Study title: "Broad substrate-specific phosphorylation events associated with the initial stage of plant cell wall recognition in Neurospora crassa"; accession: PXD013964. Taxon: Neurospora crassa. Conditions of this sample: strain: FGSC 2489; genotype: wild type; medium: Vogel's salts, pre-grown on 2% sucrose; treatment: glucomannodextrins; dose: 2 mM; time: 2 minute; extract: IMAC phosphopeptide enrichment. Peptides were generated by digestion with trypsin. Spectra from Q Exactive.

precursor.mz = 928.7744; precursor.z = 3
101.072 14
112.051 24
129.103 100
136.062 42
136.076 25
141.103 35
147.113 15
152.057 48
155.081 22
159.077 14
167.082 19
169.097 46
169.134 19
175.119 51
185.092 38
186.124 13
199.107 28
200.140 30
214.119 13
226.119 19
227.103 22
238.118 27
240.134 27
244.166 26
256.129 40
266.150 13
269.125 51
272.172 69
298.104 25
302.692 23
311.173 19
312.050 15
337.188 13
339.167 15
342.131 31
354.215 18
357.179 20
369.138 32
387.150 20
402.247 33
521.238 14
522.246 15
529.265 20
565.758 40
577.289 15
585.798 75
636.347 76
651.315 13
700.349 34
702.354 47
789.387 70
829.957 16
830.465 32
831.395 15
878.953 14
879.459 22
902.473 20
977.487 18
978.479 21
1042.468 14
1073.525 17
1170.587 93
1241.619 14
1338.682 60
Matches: {"PSATTASTNGANGASASPAPGNLSANDNIR": "probable, 90%"}
Monoisotopic mass: 2783.3070 Da
Mass error: -2.0 ppm
Matched intensity: 41%
Bonds covered: 14 of 29
Protein match: Probable ATP-citrate synthase subunit 1 (B14D6.310, Q8X097)
Location: 2-31
Protein's organism: Neurospora crassa
Measured neutral mass: 2783.301 Da
Identified fragments:
101.072 14 "?"
112.051 24 "?"
129.103 100 "?"
136.062 42 "?"
136.076 25 "?"
141.103 35 "?"
147.113 15 "?"
152.057 48 "?"
155.081 22 "?"
159.077 14 "?"
167.082 19 "b2-H2O+"
169.097 46 "?"
169.134 19 "?"
175.119 51 "y1+"
185.092 38 "b2+"
186.124 13 "?"
199.107 28 "?"
200.140 30 "?"
214.119 13 "?"
226.119 19 "int. APG"
227.103 22 "?"
238.118 27 "b3-H2O+"
240.134 27 "?"
244.166 26 "?"
256.129 40 "b3+"
266.150 13 "int. PAP"
269.125 51 "int. PGN"
272.172 69 "?"
298.104 25 "?"
302.692 23 "?"
311.173 19 "?"
312.050 15 "?"
337.188 13 "?"
339.167 15 "b4-H2O+"
342.131 31 "?"
354.215 18 "?"
357.179 20 "b4+"
369.138 32 "?"
387.150 20 "?"
402.247 33 "y3+"
521.238 14 "?"
522.246 15 "?"
529.265 20 "b6+"
565.758 40 "?"
577.289 15 "y11-NH3++"
585.798 75 "y11++"
636.347 76 "?"
651.315 13 "?"
700.349 34 "?"
702.354 47 "y6+"
789.387 70 "y7+"
829.957 16 "?"
830.465 32 "?"
831.395 15 "b9+"
878.953 14 "?"
879.459 22 "?"
902.473 20 "y8+"
977.487 18 "y21++"
978.479 21 "?"
1042.468 14 "?"
1073.525 17 "y10+"
1170.587 93 "y11+"
1241.619 14 "y12+"
1338.682 60 "y13+"